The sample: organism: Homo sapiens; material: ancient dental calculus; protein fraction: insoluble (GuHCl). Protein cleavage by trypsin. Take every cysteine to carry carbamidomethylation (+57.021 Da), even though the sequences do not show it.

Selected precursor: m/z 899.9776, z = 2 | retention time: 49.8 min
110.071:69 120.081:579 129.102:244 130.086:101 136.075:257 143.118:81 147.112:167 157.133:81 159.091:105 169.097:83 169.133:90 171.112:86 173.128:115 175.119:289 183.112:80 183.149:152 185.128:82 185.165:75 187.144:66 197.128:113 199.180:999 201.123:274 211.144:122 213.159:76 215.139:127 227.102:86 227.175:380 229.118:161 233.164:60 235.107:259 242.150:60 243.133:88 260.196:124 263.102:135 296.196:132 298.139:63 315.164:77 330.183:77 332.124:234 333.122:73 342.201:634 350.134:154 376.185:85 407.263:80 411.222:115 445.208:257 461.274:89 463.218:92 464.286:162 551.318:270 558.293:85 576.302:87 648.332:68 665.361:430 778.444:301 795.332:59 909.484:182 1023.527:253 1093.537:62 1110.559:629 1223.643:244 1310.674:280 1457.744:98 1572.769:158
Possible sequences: {"LIDFSLSNMINSGFLK": "99%"}
PTMs: none
Error: +4.0 ppm
Bond coverage: 14 of 15
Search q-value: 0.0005
Observed mass: 1797.941 Da
Order not shown by the fragments: none
Assigned peaks:
110.071 69 ?
120.081 579 imm(F)
129.102 244 y1-H2O
130.086 101 y1-NH3
136.075 257 ?
143.118 81 ?
147.112 167 y1
157.133 81 ?
159.091 105 ?
169.097 83 ?
169.133 90 ?
171.112 86 ?
173.128 115 int(SL-CO)
175.119 289 ?
183.112 80 int(SL-H2O)
183.149 152 ?
185.128 82 ?
185.165 75 ?
187.144 66 ?
197.128 113 ?
199.180 999 a2
201.123 274 int(SL)
211.144 122 ?
213.159 76 ?
215.139 127 ?
227.102 86 ?
227.175 380 b2
229.118 161 int(ID)
233.164 60 ?
235.107 259 int(FS)
242.150 60 ?
243.133 88 ?
260.196 124 y2
263.102 135 int(DF)
296.196 132 ?
298.139 63 ?
315.164 77 int(LSN)
330.183 77 ?
332.124 234 int(DFS-H2O)
333.122 73 int(SNM)
342.201 634 b3
350.134 154 int(DFS)
376.185 85 int(IDF)
407.263 80 y3
411.222 115 ?
445.208 257 ?
461.274 89 ?
463.218 92 int(IDFS)
464.286 162 y4
551.318 270 y5
558.293 85 b5-H2O
576.302 87 b5
648.332 68 y6-NH3
665.361 430 y6
778.444 301 y7
795.332 59 ?
909.484 182 y8
1023.527 253 y9
1093.537 62 y10-NH3
1110.559 629 y10
1223.643 244 y11
1310.674 280 y12
1457.744 98 y13
1572.769 158 y14